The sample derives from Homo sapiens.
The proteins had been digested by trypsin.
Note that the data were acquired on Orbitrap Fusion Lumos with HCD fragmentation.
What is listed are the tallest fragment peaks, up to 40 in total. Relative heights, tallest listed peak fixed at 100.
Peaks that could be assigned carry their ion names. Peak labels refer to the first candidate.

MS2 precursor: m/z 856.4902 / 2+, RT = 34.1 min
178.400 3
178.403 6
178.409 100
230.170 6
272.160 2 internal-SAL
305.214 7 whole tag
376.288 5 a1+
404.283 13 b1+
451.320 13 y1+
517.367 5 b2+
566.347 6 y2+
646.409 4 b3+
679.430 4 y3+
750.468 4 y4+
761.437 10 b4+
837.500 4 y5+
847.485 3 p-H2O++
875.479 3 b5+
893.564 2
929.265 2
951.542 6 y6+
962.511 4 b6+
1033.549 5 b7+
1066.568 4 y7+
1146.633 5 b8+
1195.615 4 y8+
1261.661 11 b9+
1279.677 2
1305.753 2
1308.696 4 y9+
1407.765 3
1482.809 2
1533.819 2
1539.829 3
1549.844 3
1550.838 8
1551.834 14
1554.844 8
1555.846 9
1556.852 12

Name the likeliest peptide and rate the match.
  (tmtpro)-VLEDNSALDK(tmtpro)	99%

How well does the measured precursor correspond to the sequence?
theoretical_mz=856.4897; error=+0.5 ppm.

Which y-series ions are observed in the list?
y1, y2, y3, y4, y5, y6, y7, y8 and y9.